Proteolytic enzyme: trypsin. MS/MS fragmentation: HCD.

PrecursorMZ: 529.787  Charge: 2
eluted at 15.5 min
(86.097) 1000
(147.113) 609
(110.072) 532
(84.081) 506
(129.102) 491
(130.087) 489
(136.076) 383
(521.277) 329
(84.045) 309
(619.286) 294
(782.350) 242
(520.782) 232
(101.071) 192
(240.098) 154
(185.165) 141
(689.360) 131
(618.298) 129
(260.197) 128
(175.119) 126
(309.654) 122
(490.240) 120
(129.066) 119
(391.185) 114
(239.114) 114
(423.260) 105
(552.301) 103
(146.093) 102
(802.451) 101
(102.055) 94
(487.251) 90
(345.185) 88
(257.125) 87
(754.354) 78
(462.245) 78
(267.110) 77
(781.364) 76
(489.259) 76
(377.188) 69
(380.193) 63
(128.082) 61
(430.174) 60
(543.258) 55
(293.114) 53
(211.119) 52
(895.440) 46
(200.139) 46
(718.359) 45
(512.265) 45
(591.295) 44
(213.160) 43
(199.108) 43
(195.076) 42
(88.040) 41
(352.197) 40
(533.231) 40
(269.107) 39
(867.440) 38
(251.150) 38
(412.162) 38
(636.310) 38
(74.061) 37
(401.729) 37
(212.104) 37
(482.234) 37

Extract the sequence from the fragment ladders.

Taking the precursor at m/z 529.787 with its charge of 2+, we get a neutral mass of 1057.559 Da.

For the y series, read from the C-terminus and start from water plus a proton (19.018):
y1 147.113: +128.095 = K
y2 260.197: +113.084 = L/I
y3 423.260: +163.063 = Y
y4 552.301: +129.041 = E
y5 689.360: +137.059 = H
y6 802.451: +113.091 = L/I
What remains between the final y ion and the whole peptide (MH+)? 256.12 = maybe Q + Q

For the b series, read from the N-terminus and start from a proton (1.007):
b2 257.125: +256.118 = maybe Q + Q
b(n) 636.310: +379.185 = a stretch of undetermined residues
Remainder from the last b ion to MH+ minus water: 404.25 = a stretch of undetermined residues

The steps fix <256.118>LHEYLK, where a mass stands for residues that they leave open. I and L are not distinguished.

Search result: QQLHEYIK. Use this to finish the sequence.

QQ weighs 256.117, for the gap of 256.118.
The peptide's calculated mass is 1057.556 Da.

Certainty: 99%
Fragment matches:
84.045 Imm-E-H2O
84.081 Imm-K-NH3
86.097 Imm-L/I
101.071 a1
102.055 Imm-E
110.072 Imm-H
129.102 y1-H2O
130.087 y1-NH3
136.076 Imm-Y
147.113 y1
239.114 b2-H2O
240.098 b2-NH3
251.150 internal-LH
257.125 b2
260.197 y2
267.110 internal-HE
293.114 internal-EY
309.654 b5-H2O^2+
345.185 y5^2+
352.197 b3-H2O
380.193 internal-LHE
391.185 b6-H2O^2+
401.729 y6^2+
412.162 internal-HEY-H2O
423.260 y3
430.174 internal-HEY
489.259 b4-H2O
490.240 b4-NH3
520.782 precursor-H2O^2+
521.277 precursor-NH3^2+
543.258 internal-LHEY
552.301 y4
618.298 b5-H2O
619.286 b5-NH3
636.310 b5
689.360 y5
781.364 b6-H2O
782.350 b6-NH3
802.451 y6
895.440 b7-NH3